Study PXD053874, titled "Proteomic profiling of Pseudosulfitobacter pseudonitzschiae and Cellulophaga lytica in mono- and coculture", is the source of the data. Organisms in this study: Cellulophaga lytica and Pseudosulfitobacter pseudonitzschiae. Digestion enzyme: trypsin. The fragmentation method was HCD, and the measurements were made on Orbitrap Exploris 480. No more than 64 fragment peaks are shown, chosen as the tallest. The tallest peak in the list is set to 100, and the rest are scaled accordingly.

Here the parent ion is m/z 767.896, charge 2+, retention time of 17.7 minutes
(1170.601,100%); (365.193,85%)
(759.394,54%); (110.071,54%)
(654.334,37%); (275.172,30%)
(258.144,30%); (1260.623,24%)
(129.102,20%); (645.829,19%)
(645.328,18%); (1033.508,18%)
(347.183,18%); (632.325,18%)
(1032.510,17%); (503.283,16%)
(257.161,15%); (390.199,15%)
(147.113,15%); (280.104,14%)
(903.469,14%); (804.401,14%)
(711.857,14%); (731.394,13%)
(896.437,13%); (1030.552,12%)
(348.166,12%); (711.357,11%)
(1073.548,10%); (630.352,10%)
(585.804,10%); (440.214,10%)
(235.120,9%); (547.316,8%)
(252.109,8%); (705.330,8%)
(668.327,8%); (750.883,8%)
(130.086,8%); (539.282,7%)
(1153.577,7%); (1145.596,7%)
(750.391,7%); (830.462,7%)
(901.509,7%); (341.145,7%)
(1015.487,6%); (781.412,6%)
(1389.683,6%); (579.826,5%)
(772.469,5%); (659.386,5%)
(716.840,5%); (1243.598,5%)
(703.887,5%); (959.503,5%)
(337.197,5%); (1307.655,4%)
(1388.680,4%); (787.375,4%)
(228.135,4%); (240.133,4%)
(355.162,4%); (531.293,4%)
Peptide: INHPNEVVELDQK - 99%
Mods: none
Molecular formula: C66H107N19O23
Protein match: Small ribosomal subunit protein bS1 (Celly_0178, F0RGI8)
Taxon: Cellulophaga lytica
Interpreted peaks:
* 1170.601 = y10
* 365.193 = b3
* 110.071 = Imm-H
* 654.334 = y11(2+)
* 275.172 = y2
* 258.144 = y2-NH3
* 1260.623 = b11
* 129.102 = y1-H2O
* 645.829 = y11-H2O(2+) M+1
* 645.328 = y11-H2O(2+)
* 1033.508 = b9 M+1
* 347.183 = b3-H2O
* 632.325 = y5
* 1032.510 = b9
* 503.283 = y4
* 257.161 = y2-H2O
* 390.199 = y3
* 147.113 = y1
* 903.469 = b8
* 804.401 = b7
* 711.857 = y12(2+) M+1
* 731.394 = y6
* 348.166 = b3-NH3
* 711.357 = y12(2+)
* 1073.548 = y9
* 585.804 = y10(2+)
* 440.214 = internal-PNEV
* 235.120 = internal-HP
* 252.109 = internal-NH
* 705.330 = b6
* 668.327 = internal-PNEVVE
* 130.086 = y1-NH3
* 539.282 = internal-PNEVV
* 1153.577 = y10-NH3
* 1145.596 = b10
* 830.462 = y7
* 341.145 = internal-PNE
* 1015.487 = b9-NH3
* 1389.683 = b12 M+1
* 1243.598 = b11-NH3
* 959.503 = y8
* 337.197 = a3
* 1307.655 = y11
* 1388.680 = b12
* 787.375 = b7-NH3
* 228.135 = b2